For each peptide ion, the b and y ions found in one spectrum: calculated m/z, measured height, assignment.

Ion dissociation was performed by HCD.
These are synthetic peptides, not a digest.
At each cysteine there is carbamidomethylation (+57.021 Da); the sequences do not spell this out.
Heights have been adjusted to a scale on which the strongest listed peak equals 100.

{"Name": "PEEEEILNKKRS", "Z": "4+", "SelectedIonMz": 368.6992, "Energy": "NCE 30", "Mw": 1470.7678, "data": [[106.050,2,"y1"],[227.103,25,"b2"],[249.161,2,"y6+++"],[259.674,4,"y4++"],[262.151,5,"y2"],[286.855,2,"y7+++"],[316.696,31,"y5++"],[356.145,26,"b3"],[373.238,100,"y6++"],[390.246,17,"y3"],[429.780,31,"y7++"],[485.188,19,"b4"],[494.301,4,"y8++"],[518.341,19,"y4"],[614.230,7,"b5"],[632.384,23,"y5"],[745.468,6,"y6"]]}

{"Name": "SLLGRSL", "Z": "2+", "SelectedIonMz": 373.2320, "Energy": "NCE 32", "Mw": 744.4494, "data": [[132.102,2,"y1"],[201.123,13,"b2"],[219.134,3,"y2"],[375.235,1,"y3"],[432.257,55,"y4"],[527.330,3,"b5"],[545.341,100,"y5"],[658.425,2,"y6"]]}

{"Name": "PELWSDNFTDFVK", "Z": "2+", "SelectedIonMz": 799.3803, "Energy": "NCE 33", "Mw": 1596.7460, "data": [[147.113,10,"y1"],[227.103,100,"b2"],[246.181,6,"y2"],[340.187,44,"b3"],[393.250,10,"y3"],[508.277,6,"y4"],[526.266,5,"b4"],[609.324,7,"y5"],[613.298,2,"b5"],[728.325,2,"b6"],[756.393,5,"y6"],[842.368,2,"b7"],[870.436,8,"y7"],[985.463,7,"y8"],[1072.495,31,"y9"],[1205.511,3,"b10"],[1258.574,20,"y10"],[1371.658,12,"y11"],[1500.701,3,"y12"]]}